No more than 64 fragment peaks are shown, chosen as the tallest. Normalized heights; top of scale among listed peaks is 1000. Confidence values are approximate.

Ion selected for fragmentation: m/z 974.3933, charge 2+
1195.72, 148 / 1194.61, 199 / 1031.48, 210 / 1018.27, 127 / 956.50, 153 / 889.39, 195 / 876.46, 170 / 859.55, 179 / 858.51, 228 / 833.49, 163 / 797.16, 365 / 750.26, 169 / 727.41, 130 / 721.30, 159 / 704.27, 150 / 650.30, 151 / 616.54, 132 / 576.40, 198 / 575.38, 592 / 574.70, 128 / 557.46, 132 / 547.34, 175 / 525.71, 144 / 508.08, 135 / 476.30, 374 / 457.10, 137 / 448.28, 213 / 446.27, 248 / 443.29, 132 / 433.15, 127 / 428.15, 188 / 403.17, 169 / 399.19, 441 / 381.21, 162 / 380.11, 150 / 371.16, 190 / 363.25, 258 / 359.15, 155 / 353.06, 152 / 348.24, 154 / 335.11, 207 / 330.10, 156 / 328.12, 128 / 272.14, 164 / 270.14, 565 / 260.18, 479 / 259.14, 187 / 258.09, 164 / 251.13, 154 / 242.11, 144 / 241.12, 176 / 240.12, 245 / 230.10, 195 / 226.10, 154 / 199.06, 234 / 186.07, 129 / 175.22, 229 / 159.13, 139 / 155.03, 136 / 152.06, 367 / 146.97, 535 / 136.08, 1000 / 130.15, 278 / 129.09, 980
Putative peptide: EQPGDEYS[Phospho]EEEESVLK, probability 98%
PTMs: phosphorylation on S8
Elemental formula: C78H119N18O38P
Calculated monoisotopic mass: 1946.7670 Da
Share of listed intensity explained: 40%
Bonds covered: 8 of 15
Protein: Serine/threonine-protein kinase Nek1 (Nek1, P51954)
Location: 1064-1079
Observed mass: 1946.772 Da
Order taken from the database: E1-Q2, P3-E9
Assigned peaks: 129.09 is y(1)-H2O, 136.08 is immonium Y, 146.97 is y(1), 230.10 is a(2), 240.12 is b(2)-H2O, 258.09 is b(2), 260.18 is y(2), 359.15 is y(3), 446.27 is y(4), 575.38 is y(5), 576.40 is y(5) isotope, 704.27 is y(6), 797.16 is y(13)++ or y(14)-H3PO4++, 833.49 is y(7), 1031.48 is y(9)-H3PO4, 1194.61 is y(10)-H3PO4, 1195.72 is y(10)-H3PO4 isotope

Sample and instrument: Organism(s): Mus musculus. Mass spectrometer: Orbitrap Fusion Lumos. Fragment tolerance: 0.5 m/z.